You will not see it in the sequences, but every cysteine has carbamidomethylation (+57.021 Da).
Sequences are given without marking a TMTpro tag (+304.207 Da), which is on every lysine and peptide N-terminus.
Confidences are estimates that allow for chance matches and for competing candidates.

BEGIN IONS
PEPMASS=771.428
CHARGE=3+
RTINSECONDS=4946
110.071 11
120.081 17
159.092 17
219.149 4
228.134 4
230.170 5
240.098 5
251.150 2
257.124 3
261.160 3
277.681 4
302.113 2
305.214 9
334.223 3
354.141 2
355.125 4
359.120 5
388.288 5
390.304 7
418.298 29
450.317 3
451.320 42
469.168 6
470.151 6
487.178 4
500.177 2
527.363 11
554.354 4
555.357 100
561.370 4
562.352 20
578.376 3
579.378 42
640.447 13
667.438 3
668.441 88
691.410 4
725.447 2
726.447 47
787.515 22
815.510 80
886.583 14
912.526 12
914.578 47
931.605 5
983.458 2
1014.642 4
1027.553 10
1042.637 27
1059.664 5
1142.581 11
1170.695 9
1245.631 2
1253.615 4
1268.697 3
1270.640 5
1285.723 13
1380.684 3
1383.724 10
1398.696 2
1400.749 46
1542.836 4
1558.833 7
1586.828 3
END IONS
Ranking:
1. IHLFVQQDDWFQK [almost certain]
Calculated mass: 2311.2610 Da
Intensity explained: 91%
Backbone bonds with an ion: 12 of 12
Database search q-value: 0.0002
Protein: Elongator complex protein 2 (Elp2, Q496Z0)
Species: Rattus norvegicus
Fragment annotation: immonium H at 110.071; immonium F at 120.081; immonium W at 159.092; internal-VQ at 228.134; internal-HL at 251.150; internal-QQ at 257.124; internal-LF at 261.160; internal-DW at 302.113; intact tag at 305.214; internal-QDD at 359.120; a1 at 390.304; b1 at 418.298; y1 at 451.320; internal-QQDD at 487.178; a2 at 527.363; b2 at 555.357; y2-H2O at 561.370; y2-NH3 at 562.352; y2 at 579.378; a3 at 640.447; b3 at 668.441; y3 at 726.447; a4 at 787.515; b4 at 815.510; a5 at 886.583; y4 at 912.526; b5 at 914.578; a6 at 1014.642; y5 at 1027.553; b6 at 1042.637; y6 at 1142.581; b7 at 1170.695; y7-NH3 at 1253.615; b8-NH3 at 1268.697; y7 at 1270.640; b8 at 1285.723; y8-H2O at 1380.684; b9-NH3 at 1383.724; y8 at 1398.696; b9 at 1400.749; a10 at 1558.833; b10 at 1586.828

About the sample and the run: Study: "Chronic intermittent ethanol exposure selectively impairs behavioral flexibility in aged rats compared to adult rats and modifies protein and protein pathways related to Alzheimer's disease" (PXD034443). Species sampled: Rattus norvegicus. Sample details: material: hippocampus; time: young adult (8 weeks old at start); tmt mix: ethanol gavage and water gavage rats; fraction: 16. Digestion: trypsin. The data come from Q Exactive HF.